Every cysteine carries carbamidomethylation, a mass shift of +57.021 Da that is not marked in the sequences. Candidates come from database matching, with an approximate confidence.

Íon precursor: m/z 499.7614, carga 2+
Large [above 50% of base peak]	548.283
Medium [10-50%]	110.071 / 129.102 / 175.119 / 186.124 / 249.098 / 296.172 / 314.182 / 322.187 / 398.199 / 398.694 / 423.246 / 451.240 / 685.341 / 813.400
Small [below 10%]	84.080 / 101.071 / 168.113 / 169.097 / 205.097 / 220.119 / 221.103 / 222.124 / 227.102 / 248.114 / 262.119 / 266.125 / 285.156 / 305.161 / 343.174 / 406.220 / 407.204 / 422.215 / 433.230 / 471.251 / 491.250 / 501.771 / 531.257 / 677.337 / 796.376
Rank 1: GKQHPEFR
Assignment confidence: 99%
Modifications: none | Elemental formula: C44H67N15O12 | Calculated mass: 997.5094 Da | Error: -1.1 ppm | Matched intensity: 59% | Bond coverage: 6 of 7 | Protein: Large ribosomal subunit protein bL19 (rplS, A0A0S3UJ76) | Protein's organism: Prevotella intermedia | Precursor neutral mass: 997.508 Da | Peptide ends: one end was not made by the enzyme
Fragment assignments: y5 (685.34); y2 (322.19); b2 (186.12); y6 (813.40); a4 (423.25); b4 (451.24); b3 (314.18); y6-NH3^2+ (398.69); immonium H (110.07); y1 (175.12); y6-H2O^2+ (398.20); b3-H2O (296.17); y5^2+ (343.17); immonium K-NH3 (84.08); y6-NH3 (796.38); y4-NH3 (531.26); immonium Q (101.07); b4-H2O (433.23); internal QH (266.13); b2-NH3 (169.10); b6 (677.34); b2-H2O (168.11); prec-NH3^2+ (491.25); internal PE (227.10); y2-NH3 (305.16); y7^2+ (471.25); y6^2+ (407.20)

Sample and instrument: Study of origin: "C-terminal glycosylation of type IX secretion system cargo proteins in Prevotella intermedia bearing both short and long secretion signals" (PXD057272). Sampled organism(s): Prevotella intermedia ATCC 25611 = DSM 20706. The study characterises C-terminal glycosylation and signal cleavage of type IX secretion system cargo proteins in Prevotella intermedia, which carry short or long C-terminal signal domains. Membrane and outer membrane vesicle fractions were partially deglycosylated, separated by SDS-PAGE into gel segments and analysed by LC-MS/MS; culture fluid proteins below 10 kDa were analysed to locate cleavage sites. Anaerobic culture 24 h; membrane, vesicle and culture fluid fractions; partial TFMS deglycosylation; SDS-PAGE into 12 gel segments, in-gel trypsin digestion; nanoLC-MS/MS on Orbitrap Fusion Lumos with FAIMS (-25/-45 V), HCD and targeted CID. Sample conditions: strain: ATCC 25611; medium: brain-heart infusion and tryptic soy broth with hemin, vitamin K and cysteine; time: 24 h growth. The peptides result from digestion with trypsin. Measured on Orbitrap Fusion Lumos.